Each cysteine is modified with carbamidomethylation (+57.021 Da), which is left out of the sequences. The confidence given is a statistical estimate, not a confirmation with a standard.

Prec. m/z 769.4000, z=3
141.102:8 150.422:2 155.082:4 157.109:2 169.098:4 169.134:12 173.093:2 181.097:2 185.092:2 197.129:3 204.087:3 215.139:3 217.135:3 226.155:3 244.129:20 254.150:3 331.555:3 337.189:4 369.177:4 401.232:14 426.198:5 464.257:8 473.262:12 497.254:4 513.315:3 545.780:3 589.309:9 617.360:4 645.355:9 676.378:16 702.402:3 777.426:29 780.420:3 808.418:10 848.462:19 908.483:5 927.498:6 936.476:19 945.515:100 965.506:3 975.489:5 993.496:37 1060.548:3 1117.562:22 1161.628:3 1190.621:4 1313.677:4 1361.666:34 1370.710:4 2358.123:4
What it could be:
1) IMRPFYQGPVGDPATYRLPQ (confident, 99%)
Modified residues: none
Molecular formula: C106H160N28O28S
Monoisotopic mass: 2305.1678 Da
Precursor error: +4.5 ppm
Protein: Matrix metalloproteinase-25 (Mmp25, Q3U435)
Location: 304-323
Taxon: Mus musculus
Stretches of unproven order: I1-R3, P4-F5, P19-Q20
What each peak is:
mz,ion
945.515,y(8)
993.496,b(8)
1361.666,b(12)
777.426,y(6)
1117.562,y(10)
244.129,y(2)
936.476,b(7)
848.462,y(7)
676.378,y(5)
401.232,b(3)
473.262,y(8)^2
169.134,internal PV-CO
808.418,b(6)
645.355,b(5)
589.309,internal PATYR
464.257,y(8)-H2O^2
141.102,internal PA-CO
927.498,y(8)-H2O
975.489,b(17)^2
908.483,a(7)
617.360,a(5)
169.098,internal PA
369.177,internal PVGD
155.082,internal GP
1313.677,y(12)
1370.710,y(13)
497.254,b(8)^2
780.420,a(6)
545.780,b(9)^2
1060.548,y(9)
965.506,a(8)
217.135,a(2)
254.150,internal GPV
197.129,internal PV
513.315,y(4)
173.093,internal AT

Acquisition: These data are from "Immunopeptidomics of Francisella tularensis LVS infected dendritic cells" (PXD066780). Which protease was used? None; the peptides were measured undigested. Which instrument? Q Exactive.